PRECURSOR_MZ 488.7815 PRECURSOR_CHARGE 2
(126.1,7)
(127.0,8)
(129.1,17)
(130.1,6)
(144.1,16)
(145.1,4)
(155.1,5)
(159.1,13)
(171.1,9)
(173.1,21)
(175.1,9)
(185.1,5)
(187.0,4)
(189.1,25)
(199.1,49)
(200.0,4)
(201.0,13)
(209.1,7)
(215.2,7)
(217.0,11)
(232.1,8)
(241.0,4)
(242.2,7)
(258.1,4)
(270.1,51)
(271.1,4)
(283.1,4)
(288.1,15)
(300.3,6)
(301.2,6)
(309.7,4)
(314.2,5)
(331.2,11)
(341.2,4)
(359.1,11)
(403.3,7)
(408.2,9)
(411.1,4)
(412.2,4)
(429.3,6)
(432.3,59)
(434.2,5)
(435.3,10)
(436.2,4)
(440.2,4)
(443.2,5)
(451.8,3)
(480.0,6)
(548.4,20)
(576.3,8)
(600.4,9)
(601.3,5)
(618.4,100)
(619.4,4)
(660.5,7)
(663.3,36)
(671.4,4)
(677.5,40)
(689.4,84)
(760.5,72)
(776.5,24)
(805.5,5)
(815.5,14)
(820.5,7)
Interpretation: [Carbamidomethyl]-NKEIFLR - fair, 80%
Assigned peaks: a1 144.1; y1 175.1; b2-NH3 283.1; y2 288.1; b2 300.3; y6 2+ 403.3; b3-H2O 411.1; b3-NH3 412.2; b3 429.3; y3 435.3; y3 iso1 436.2; y4 548.4; y5-NH3 660.5; b5-H2O 671.4; y5 677.5; b5 689.4; y6 805.5

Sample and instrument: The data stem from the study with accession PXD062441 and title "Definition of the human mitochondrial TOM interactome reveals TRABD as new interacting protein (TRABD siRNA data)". Organism of origin: Homo sapiens. Sample conditions: strain: HEK293 Flp-In T-REx; material: whole cell lysate; medium: SILAC DMEM high glucose with 10% dialyzed FBS; time: 72 h after siRNA transfection; silac mix: TRABD siRNA versus non-targeting siRNA. Proteolysis was carried out with trypsin. Instrument: Orbitrap Ascend; fragmentation: HCD. Fragment masses are of low resolution, good to about 0.5 m/z.